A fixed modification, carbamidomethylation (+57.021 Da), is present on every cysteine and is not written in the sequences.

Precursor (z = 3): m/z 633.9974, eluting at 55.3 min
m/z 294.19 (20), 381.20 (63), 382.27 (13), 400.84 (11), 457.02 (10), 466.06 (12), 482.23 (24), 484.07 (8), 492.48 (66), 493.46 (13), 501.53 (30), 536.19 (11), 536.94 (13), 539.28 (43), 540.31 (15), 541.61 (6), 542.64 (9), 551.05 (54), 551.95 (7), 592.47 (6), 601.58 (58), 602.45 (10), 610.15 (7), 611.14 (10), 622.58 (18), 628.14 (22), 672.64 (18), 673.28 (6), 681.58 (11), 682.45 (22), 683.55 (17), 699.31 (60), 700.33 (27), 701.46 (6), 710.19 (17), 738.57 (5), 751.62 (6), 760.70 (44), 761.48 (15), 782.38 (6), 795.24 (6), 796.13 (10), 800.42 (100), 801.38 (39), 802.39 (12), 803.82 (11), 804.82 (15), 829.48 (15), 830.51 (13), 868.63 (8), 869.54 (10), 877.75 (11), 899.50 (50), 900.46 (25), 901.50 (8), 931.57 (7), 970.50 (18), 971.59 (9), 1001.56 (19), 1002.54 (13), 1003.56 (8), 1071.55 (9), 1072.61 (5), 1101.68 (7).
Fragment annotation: 294.19 (y2 +FK) | 381.20 (y3 +S) | 482.23 (y4 +T) | 539.28 (y5 +G) | 699.31 (y6 +C) | 800.42 (y7 +T) | 400.84 (y7^2+) | 899.50 (y8 +V) | 970.50 (y9 +A) | 1071.55 (y10 +T) | 536.19 (y10^2+) | 610.15 (y11^2+ +F) | 682.45 (b7) | 829.48 (b8 +F) | 466.06 (b9^2+ +T) | 1001.56 (b10 +A) | 501.53 (b10^2+) | 551.05 (b11^2+ +V) | 601.58 (b12^2+ +T) | 681.58 (b13^2+ +C) | 710.19 (b14^2+ +G) | 760.70 (b15^2+ +T) | 803.82 (b16^2+ +S) | 877.75 (b17^2+ +F) | 782.38 (y7-18) | 492.48 (b10-18^2+) | 592.47 (b12-18^2+) | 751.62 (b15-18^2+) | 868.63 (b17-18^2+) | 628.14 (p-18^3+) | 382.27 (y3 13C) | 540.31 (y5 13C) | 700.33 (y6 13C) | 801.38 (y7 13C) | 900.46 (y8 13C) | 971.59 (y9 13C) | 1002.54 (b10 13C) | 1072.61 (y10 13C)
Candidates, best first:
1) RGVLANAFTAVTCGTSFK (99%)
Modifications: only the fixed ones
Elemental formula: C83H134N24O25S
Mass error: +1.6 ppm
Matched intensity: 79%
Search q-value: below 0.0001
Taxon: Cutibacterium granulosum
Residues whose order the peaks leave open: R1-A7

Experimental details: The sample was sourced from Cutibacterium granulosum DSM 20700. Enzyme used for proteolysis: trypsin. Spectra were recorded on Orbitrap Fusion Lumos using CID fragmentation. Fragments were measured at unit resolution, so match them within 0.5 m/z.